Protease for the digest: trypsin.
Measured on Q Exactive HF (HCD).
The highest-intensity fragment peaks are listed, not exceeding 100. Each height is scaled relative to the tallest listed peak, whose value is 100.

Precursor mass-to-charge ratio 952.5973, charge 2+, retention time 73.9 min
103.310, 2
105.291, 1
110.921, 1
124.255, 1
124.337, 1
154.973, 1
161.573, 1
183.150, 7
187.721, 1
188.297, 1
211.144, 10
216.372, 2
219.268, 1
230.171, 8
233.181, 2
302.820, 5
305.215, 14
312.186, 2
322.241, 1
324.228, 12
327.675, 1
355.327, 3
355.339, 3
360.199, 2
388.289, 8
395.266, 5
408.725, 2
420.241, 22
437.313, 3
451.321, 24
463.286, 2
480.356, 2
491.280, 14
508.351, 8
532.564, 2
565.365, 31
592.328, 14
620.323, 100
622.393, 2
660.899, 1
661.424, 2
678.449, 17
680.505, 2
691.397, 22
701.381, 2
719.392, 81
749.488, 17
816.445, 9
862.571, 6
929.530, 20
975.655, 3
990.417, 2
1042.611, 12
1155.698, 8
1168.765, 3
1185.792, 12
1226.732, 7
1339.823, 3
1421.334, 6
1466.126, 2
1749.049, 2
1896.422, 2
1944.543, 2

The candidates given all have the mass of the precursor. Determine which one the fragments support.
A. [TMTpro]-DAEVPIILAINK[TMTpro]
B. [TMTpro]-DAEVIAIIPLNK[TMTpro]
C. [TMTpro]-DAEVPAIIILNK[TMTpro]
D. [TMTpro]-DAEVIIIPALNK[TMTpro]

Pick A, [TMTpro]-DAEVPIILAINK[TMTpro]. Per candidate, the matched b and y ions number 17 for A, 10 for B, 11 for C and 12 for D.

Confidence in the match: confident, 99%
Assignments:
m/z 183.150: int. PI-CO
m/z 211.144: int. PI
m/z 305.215: intact tag
m/z 324.228: int. PII
m/z 420.241: b1
m/z 437.313: int. PIIL
m/z 451.321: y1
m/z 463.286: a2
m/z 491.280: b2
m/z 508.351: int. PIILA
m/z 565.365: y2
m/z 592.328: a3
m/z 620.323: b3
m/z 661.424: y3-NH3
m/z 678.449: y3
m/z 691.397: a4
m/z 701.381: b4-H2O
m/z 719.392: b4
m/z 749.488: y4
m/z 816.445: b5
m/z 862.571: y5
m/z 929.530: b6
m/z 975.655: y6
m/z 1042.611: b7
m/z 1155.698: b8
m/z 1168.765: y8-NH3
m/z 1185.792: y8
m/z 1226.732: b9
m/z 1339.823: b10